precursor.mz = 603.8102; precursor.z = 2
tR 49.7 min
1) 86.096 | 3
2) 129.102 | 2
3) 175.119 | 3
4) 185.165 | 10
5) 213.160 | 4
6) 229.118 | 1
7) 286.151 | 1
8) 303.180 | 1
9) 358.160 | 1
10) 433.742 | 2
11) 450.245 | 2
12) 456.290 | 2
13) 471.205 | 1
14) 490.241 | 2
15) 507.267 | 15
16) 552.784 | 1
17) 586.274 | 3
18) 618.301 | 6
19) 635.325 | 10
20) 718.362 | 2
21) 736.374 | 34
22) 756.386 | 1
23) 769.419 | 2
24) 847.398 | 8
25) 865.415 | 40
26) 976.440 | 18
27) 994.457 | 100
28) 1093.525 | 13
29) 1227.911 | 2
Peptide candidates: {"LVEETQGFQR": "99%"}
Formula: C52H83N15O18
Precursor mass error: +1.5 ppm
Matched intensity: 94%
Cleavages seen: 9 of 9
Protein: Plectin (Plec, Q9QXS1)
Residues: 2502-2511
Neutral mass: 1205.606 Da
Cleavage: one end was not made by the enzyme
Identified fragments: [(86.10, "L/I immonium"), (175.12, "y1"), (185.17, "a2"), (213.16, "b2"), (229.12, "internal VE"), (286.15, "y2-NH3"), (303.18, "y2"), (358.16, "internal VEE"), (450.25, "y3"), (490.24, "y4-NH3"), (507.27, "y4"), (618.30, "y5-NH3"), (635.33, "y5"), (718.36, "y6-H2O"), (736.37, "y6"), (847.40, "y7-H2O"), (865.42, "y7"), (976.44, "y8-H2O"), (994.46, "y8"), (1093.53, "y9")]

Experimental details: Organism: Mus musculus. Dentaries cleaned, crushed, HCl-demineralised; pellet resuspended in ammonium bicarbonate/DTT/urea, trypsin digested; nano-LC C18 120 min gradient on Q Exactive, DDA top-10, label-free spectral counting. Sample conditions: strain: CBB6F1; material: mandible (dentary); genotype: wild type; treatment: post-mortem at 21 °C; time: 24 h post-mortem. Digested with trypsin. MS/MS acquired on Q Exactive.